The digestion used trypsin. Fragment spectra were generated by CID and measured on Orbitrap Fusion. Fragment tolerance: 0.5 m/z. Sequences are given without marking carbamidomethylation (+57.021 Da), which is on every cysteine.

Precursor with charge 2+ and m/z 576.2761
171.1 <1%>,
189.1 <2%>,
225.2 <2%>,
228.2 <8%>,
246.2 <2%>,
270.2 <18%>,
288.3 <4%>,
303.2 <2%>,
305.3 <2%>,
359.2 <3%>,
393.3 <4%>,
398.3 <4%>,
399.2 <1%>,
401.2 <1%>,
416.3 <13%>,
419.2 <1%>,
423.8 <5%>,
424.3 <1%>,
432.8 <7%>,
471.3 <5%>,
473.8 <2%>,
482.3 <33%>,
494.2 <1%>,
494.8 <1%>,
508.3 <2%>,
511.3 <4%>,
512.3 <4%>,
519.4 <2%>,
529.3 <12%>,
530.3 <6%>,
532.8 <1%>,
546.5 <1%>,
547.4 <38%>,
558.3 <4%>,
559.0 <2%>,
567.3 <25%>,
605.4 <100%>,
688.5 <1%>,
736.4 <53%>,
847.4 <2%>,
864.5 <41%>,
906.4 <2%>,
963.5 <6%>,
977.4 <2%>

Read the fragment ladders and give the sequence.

With m/z 576.2761 and charge 2+, the precursor has a neutral mass of 1150.538 Da.

The y ladder begins at 19.018 (water plus a proton) and is read from the C-terminus:
y2 246.2: +227.2 = possibly A + R, or K/Q + V, or L/I + N
y3 393.3: +147.1 = F
y4 508.3: +115.0 = D
y5 605.4: +97.1 = P
y6 736.4: +131.0 = M
y7 864.5: +128.1 = K/Q
y8 963.5: +99.0 = V
Remainder from the last y ion to MH+: 188.0 = possibly G + M, or S + T

We read the b series from the N-terminus, starting from a proton (1.007):
b2 189.1: +188.1 = possibly G + M, or S + T
b3 288.3: +99.2 = V
b4 416.3: +128.0 = K/Q
b5 547.4: +131.1 = M

What the steps support is [gap 188.1]V(K/Q)MPDF[gap 227.2]; they leave the rest open.

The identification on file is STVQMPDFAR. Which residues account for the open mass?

188.1 Da is ST, whose residues add up to 188.080.
227.2 Da is AR, whose residues add up to 227.138.
Calculated mass 1150.544 Da; observed 1150.538 Da.

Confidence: 99%
Assignments: y2 = 246.2 | y3 = 393.3 | y4 = 508.3 | y5 = 605.4 | y6 = 736.4 | y7 = 864.5 | y7²⁺ = 432.8 | y8 = 963.5 | y8²⁺ = 482.3 | b2 = 189.1 | b3 = 288.3 | b4 = 416.3 | b5 = 547.4 | y2-H2O = 228.2 | y7-NH3 = 847.4 | y7-H2O²⁺ = 423.8 | b3-H2O = 270.2 | b4-H2O = 398.3 | b5-H2O = 529.3 | precursor-H2O²⁺ = 567.3